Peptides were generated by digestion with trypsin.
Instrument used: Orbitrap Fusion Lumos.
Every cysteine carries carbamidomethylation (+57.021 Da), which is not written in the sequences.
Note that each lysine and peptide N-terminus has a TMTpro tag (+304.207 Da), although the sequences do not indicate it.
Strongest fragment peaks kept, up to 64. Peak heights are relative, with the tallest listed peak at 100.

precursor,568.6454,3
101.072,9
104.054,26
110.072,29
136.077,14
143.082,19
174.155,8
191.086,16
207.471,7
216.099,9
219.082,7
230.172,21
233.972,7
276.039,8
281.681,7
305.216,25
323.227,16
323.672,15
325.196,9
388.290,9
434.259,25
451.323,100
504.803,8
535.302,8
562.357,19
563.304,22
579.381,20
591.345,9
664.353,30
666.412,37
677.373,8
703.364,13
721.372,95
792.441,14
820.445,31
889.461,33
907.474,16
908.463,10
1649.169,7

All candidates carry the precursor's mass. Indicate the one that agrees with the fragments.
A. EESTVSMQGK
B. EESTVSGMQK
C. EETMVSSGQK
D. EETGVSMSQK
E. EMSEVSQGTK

D, peptide EETGVSMSQK. Matched b and y ions stand at 3 for A, 4 for B, 5 for C, 9 for D and 2 for E.

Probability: 99%
Labelled peaks: 101.072 is Q immonium; 104.054 is M immonium; 191.086 is SM-CO internal; 216.099 is SQ internal; 219.082 is SM internal; 281.681 is y_2-NH3^2+; 305.216 is whole tag; 325.196 is y_3-NH3^2+; 434.259 is b_1; 451.323 is y_1; 535.302 is a_2; 562.357 is y_2-NH3; 563.304 is b_2; 579.381 is y_2; 664.353 is b_3; 666.412 is y_3; 703.364 is b_4-H2O; 721.372 is b_4; 820.445 is b_5; 889.461 is b_6-H2O; 907.474 is b_6